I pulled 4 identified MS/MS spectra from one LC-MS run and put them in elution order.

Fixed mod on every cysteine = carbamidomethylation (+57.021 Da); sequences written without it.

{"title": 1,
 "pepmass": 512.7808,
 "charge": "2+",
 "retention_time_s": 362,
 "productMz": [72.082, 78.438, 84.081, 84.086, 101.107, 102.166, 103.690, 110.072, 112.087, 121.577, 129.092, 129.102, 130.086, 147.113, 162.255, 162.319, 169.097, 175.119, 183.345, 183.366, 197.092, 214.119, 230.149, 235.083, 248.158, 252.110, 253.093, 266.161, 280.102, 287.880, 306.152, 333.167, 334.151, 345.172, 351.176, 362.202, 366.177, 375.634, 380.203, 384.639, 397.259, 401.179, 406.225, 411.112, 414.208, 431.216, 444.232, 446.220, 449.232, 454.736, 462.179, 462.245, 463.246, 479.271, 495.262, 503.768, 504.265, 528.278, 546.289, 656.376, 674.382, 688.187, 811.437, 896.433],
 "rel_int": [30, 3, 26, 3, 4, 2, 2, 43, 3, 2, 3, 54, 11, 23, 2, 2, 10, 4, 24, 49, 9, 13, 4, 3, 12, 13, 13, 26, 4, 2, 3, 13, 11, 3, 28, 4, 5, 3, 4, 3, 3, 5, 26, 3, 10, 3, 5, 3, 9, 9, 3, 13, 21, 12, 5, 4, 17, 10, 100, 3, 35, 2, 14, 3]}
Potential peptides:
#1 VNHKPSNTK: high
Chemical formula: C43H73N15O14
Mass error: +0.9 ppm
Order not shown by the fragments: none
Marked peaks:
y1: 147.11
y2: 248.16
y3: 362.20
y4: 449.23
y5: 546.29
y6: 674.38
y7: 811.44
y7 2+: 406.23
y8 2+: 463.25
b2: 214.12
b3: 351.18
b4: 479.27
y1-H2O: 129.10
y1-NH3: 130.09
y2-H2O: 230.15
y3-NH3: 345.17
y5-H2O: 528.28
y6-H2O: 656.38
y8-NH3 2+: 454.74
b2-NH3: 197.09
b3-H2O: 333.17
b3-NH3: 334.15
b4-NH3: 462.25
b7-H2O 2+: 380.20
b8-NH3 2+: 431.22
parent-H2O 2+: 503.77
parent-NH3 2+: 504.27
internal NH: 252.11
internal HK: 266.16
imm(V): 72.08
imm(K-NH3): 84.08
imm(K): 101.11
imm(H): 110.07

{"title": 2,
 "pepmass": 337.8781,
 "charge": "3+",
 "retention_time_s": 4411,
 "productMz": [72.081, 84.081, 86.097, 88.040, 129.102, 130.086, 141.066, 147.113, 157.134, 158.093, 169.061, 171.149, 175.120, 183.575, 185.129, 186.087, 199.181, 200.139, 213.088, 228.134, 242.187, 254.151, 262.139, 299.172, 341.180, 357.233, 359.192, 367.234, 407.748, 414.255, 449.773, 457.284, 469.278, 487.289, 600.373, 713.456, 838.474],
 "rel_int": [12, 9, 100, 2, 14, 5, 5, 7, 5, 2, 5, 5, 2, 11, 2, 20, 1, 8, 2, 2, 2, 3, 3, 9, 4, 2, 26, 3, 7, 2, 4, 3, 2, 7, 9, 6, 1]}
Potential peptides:
#1 IANLLKPDK: fairly high
#2 LANILKPN(deam)K: very low
Chemical formula: C46H82N12O13
Mass error: +0.0 ppm
Order not shown by the fragments: none
Marked peaks under the best match:
y1: 147.11
y2: 262.14
y3: 359.19
y4: 487.29
y5: 600.37
y6: 713.46
y6 2+: 357.23
y7 2+: 414.26
y8 2+: 449.77
b2: 185.13
b3: 299.17
y1-H2O: 129.10
y1-NH3: 130.09
y3-H2O: 341.18
y4-H2O: 469.28
b7-NH3 2+: 367.23
a2: 157.13
internal AN-CO: 158.09
internal AN: 186.09
internal NL-CO: 200.14
internal PD: 213.09
internal NL: 228.13
internal LK: 242.19
imm(K-NH3): 84.08
imm(L/I): 86.10
imm(D): 88.04

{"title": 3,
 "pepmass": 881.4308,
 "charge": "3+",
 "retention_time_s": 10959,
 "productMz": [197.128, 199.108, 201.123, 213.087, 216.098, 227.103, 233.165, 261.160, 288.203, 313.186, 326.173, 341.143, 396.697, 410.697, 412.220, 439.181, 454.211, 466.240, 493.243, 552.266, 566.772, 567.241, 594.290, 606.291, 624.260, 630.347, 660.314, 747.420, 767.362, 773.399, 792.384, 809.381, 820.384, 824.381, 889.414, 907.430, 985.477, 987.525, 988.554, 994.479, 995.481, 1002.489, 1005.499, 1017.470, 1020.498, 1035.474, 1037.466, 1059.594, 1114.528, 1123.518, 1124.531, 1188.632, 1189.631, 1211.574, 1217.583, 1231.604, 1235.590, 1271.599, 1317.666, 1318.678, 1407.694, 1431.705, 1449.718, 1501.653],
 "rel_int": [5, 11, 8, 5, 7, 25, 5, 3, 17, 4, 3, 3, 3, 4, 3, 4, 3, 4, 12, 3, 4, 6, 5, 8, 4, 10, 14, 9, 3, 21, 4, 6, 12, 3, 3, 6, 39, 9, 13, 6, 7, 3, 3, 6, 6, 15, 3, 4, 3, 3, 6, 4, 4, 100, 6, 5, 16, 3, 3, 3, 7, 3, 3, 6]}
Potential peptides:
#1 TVPEPDQGPVSQPVPEPDLPCDLR: high
Chemical formula: C114H180N30O40S
Mass error: +0.4 ppm
Order not shown by the fragments: T1-V2, P3-D6, P9-V10, S11-Q12, P13-V14, P17-D18, P20-D22, L23-R24
Marked peaks:
y2: 288.20
y5: 660.31
y6: 773.40
y8: 985.48
y8 2+: 493.24
y9: 1114.53
y10: 1211.57
y10 2+: 606.29
y12: 1407.69
y18 2+: 1002.49
b2: 201.12
b7: 767.36
b8: 824.38
b10: 1020.50
b12: 1235.59
b14: 1431.71
b12-H2O: 1217.58
internal VP: 197.13
internal PE-CO: 199.11
internal PD: 213.09
internal SQ: 216.10
internal PE: 227.10
internal VPE: 326.17
internal PVSQ: 412.22
internal PEPD: 439.18
internal PEPDL: 552.27
internal PEPDQ: 567.24
internal PDQGPV: 594.29
internal PEPDQG: 624.26

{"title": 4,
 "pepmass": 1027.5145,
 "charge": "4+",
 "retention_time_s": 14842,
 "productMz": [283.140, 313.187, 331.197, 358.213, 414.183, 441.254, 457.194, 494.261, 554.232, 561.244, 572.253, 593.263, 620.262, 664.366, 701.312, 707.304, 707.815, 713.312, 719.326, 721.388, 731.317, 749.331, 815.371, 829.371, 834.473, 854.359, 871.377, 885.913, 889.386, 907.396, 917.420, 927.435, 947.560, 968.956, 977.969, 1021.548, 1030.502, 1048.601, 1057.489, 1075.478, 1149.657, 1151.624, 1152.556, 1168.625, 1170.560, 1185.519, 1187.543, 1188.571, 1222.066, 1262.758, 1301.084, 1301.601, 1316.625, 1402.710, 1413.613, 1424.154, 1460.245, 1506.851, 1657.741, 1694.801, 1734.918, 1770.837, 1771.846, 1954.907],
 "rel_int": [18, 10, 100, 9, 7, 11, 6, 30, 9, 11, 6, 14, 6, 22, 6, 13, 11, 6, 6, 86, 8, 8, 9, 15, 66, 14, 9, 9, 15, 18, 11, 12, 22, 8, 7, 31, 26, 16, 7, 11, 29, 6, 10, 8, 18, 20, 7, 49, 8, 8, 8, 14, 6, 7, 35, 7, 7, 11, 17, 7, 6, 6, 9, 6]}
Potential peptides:
#1 SAPGQMFSTPAIPPMMYPHPAYPMPFITTILGGLYPSK: fairly high
Chemical formula: C193H288N42O49S4
Mass error: +1.7 ppm
Order not shown by the fragments: S1-M6, S8-T9, P10-A11, P13-Y22, P23-M24, P25-F26, G33-L34, P36-K38
Marked peaks:
y3: 331.20
y4: 494.26
y6: 664.37
y7: 721.39
y8: 834.47
y9: 947.56
y10: 1048.60
y11: 1149.66
y12: 1262.76
y14: 1506.85
y16: 1734.92
y26 2+: 1460.25
b6: 572.25
b7: 719.33
b9: 907.40
b11: 1075.48
b12: 1188.57
b24 2+: 1301.08
y3-H2O: 313.19
y25-H2O 2+: 1402.71
b6-H2O: 554.23
b7-H2O: 701.31
b9-H2O: 889.39
b11-H2O: 1057.49
b12-H2O: 1170.56
internal PGQ: 283.14
internal PFI: 358.21
internal PGQM: 414.18
internal PPMM: 457.19
internal PPMMY: 620.26

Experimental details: Source organism: Homo sapiens. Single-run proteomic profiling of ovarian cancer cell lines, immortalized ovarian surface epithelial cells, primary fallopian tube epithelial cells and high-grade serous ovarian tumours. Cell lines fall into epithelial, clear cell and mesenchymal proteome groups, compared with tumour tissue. Experimental condition: material: high-grade serous ovarian tumour tissue; clinical group: high-grade serous ovarian cancer. Ions fragmented via HCD.